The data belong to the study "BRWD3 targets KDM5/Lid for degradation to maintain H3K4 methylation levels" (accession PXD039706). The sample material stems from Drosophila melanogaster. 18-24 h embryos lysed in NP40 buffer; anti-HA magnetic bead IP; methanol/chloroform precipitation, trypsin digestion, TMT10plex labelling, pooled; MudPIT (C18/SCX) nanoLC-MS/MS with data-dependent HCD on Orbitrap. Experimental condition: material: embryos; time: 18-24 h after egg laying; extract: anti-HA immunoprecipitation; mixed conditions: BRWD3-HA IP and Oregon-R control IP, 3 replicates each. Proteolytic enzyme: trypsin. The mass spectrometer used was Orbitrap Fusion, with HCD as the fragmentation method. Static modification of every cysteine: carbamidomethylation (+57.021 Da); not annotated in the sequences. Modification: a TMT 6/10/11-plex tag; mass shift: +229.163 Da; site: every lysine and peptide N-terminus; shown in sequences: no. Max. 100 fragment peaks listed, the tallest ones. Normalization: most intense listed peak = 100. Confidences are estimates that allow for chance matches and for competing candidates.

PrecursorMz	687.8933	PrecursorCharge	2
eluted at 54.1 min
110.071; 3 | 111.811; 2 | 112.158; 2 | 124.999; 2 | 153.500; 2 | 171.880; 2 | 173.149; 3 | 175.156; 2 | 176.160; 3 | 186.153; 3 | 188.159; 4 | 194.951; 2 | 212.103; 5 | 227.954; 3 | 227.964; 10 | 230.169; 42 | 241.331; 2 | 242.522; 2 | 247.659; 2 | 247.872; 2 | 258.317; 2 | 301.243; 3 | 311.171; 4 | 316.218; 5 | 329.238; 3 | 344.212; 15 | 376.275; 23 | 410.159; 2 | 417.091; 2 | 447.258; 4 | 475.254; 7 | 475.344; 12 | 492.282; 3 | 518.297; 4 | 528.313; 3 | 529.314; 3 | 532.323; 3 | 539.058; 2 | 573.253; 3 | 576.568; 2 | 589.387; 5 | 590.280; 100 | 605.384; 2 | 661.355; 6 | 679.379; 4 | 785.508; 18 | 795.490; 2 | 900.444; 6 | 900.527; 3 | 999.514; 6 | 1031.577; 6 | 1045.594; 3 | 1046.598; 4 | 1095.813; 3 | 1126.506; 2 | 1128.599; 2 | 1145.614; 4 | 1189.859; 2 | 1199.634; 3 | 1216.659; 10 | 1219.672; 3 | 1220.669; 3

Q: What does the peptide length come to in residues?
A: Residues: 8.

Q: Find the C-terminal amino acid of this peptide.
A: Lysine, written K.

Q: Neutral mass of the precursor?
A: In daltons, 1373.772, from (m/z − 1.00728) × 2.

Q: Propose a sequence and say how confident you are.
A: NMDVPNVK
Conf.: near certain
Could also be: none

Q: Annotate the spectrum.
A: int PN = 212.10, cleaved tag = 230.17, int VPN = 311.17, a1 = 316.22, b1 = 344.21, y1 = 376.28, a2 = 447.26, b2 = 475.25, y2 = 475.34, b3-17 = 573.25, y3 = 589.39, b3 = 590.28, parent-17^2+ = 679.38, y5 = 785.51, b6 = 900.44, y6 = 900.53, b7 = 999.51, y7 = 1031.58

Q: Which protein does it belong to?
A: Eukaryotic translation initiation factor 5A (eEF5, Q9GU68), residues 79 to 86.

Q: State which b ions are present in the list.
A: b1, b2, b3, b6 and b7.

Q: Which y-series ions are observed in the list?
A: y1, y2, y3, y5, y6 and y7.